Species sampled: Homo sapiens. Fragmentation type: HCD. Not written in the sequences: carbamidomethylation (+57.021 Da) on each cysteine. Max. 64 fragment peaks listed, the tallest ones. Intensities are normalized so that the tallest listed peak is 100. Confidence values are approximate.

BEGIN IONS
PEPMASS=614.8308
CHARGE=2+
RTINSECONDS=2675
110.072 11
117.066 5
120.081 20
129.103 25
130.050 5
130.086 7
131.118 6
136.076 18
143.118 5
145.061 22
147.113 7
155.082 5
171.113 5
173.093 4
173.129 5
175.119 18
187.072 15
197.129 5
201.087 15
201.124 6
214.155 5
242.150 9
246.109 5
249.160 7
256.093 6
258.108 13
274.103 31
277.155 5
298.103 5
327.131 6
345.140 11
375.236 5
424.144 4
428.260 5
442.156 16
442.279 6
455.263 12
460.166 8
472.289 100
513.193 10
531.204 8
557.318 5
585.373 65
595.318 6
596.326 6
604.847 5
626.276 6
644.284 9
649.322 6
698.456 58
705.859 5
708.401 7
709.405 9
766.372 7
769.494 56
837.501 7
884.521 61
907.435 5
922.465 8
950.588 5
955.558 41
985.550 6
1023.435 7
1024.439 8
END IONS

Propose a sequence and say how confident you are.
1. SGEADALLPSLR 0.99

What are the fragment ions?
175.119 is y1 +R | 375.236 is y3 +SL | 472.289 is y4 +P | 585.373 is y5 +L | 698.456 is y6 +L | 769.494 is y7 +A | 884.521 is y8 +D | 955.558 is y9 +A | 145.061 is b2 +SG | 274.103 is b3 +E | 345.140 is b4 +A | 460.166 is b5 +D | 531.204 is b6 +A | 644.284 is b7 +L | 455.263 is y4-NH3 | 256.093 is b3-H2O | 327.131 is b4-H2O | 442.156 is b5-H2O | 513.193 is b6-H2O | 626.276 is b7-H2O | 117.066 is a2 | 246.109 is a3 | 173.093 is int. EA-CO | 173.129 is int. SL-CO | 187.072 is int. GE | 201.087 is int. EA | 201.124 is int. SL | 258.108 is int. GEA

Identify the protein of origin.
Alsin (ALS2, Q96Q42), residues 514 to 525.

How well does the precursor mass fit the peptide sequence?
Using the theoretical m/z of 614.8302, one obtains an error of +0.9 ppm.

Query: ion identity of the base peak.
Assignment for m/z 472.289: y4, i.e. the last 4 residues (PSLR), charge 1+.

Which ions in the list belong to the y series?
y1, y3, y4, y5, y6, y7, y8 and y9.